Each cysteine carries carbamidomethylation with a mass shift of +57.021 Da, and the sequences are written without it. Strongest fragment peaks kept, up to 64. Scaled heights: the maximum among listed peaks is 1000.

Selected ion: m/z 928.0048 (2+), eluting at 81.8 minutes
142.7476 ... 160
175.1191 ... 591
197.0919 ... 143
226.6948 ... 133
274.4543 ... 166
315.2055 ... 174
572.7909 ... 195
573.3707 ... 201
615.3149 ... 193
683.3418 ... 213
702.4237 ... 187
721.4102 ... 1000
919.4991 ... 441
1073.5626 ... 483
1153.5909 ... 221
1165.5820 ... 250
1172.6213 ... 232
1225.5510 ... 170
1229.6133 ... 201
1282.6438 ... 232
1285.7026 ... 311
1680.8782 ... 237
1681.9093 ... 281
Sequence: ANIDRLVGGAGEETIIAR [highly likely, 90%]
Calculated monoisotopic mass: 1853.9959 Da
Precursor error: -0.5 ppm
Matched intensity: 68%
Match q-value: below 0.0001
Taxon: Bacillus atrophaeus
Neutral mass: 1853.995 Da
Order not fixed by the main ion series: A1-D4, G8-E12, T14-A17
Ions assigned: 175.1191: y1, 573.3707: y5, 683.3418: b14-H2O(2+), 702.4237: y6, 721.4102: y14(2+), 919.4991: p-NH3(2+), 1073.5626: y11, 1153.5909: b12, 1172.6213: y12, 1282.6438: b13, 1285.7026: y13, 1680.8782: b17

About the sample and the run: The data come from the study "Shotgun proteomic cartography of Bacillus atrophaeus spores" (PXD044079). The sample was obtained from Bacillus atrophaeus ATCC 9372. Recorded for this sample: strain: ATCC 9372; material: spores; extract: SDS-PAGE single band, trypsin digest. Digestion: trypsin. Acquisition instrument: Q Exactive HF.